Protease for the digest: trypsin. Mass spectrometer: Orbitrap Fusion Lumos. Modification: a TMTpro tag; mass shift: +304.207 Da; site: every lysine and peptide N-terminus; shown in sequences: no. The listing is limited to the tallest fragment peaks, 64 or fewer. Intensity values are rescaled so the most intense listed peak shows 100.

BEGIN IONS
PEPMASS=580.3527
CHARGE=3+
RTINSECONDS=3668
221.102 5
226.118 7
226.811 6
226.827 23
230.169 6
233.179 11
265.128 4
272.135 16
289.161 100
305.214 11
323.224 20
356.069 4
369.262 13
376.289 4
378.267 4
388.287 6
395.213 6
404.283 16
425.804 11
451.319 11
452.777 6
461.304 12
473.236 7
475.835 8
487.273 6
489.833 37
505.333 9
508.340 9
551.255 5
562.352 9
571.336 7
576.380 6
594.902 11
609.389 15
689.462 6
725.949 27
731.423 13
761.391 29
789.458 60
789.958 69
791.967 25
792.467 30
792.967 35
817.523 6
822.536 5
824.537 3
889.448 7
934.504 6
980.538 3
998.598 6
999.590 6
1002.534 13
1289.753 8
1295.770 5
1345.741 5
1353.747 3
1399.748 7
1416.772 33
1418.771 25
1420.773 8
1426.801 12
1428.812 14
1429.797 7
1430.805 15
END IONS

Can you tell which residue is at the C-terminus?
Arginine, written R.

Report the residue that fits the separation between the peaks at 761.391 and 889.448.
The spacing of 128.057 matches glutamine (Q), whose residue mass is 128.059.

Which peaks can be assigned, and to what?
289.16  y2
551.26  y4
761.39  y6
889.45  y7
1002.53  y8
369.26  b1²⁺
425.80  b2²⁺
489.83  b3²⁺
594.90  b5²⁺
725.95  b7²⁺
272.14  y2-NH3
473.24  PLFD internal
305.21  whole tag

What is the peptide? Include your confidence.
KIQPLFDNR
Estimated probability: 0.99

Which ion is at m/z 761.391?
The annotation at m/z 761.391 is y6, which stands for the last 6 residues (PLFDNR), charge 1+.

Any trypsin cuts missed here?
1 found, after K1.

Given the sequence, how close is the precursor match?
Expected m/z 580.3535; deviation -1.4 ppm.

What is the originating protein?
Cis/trans isomerase (cti, Q6MMH8), residues 58 to 66.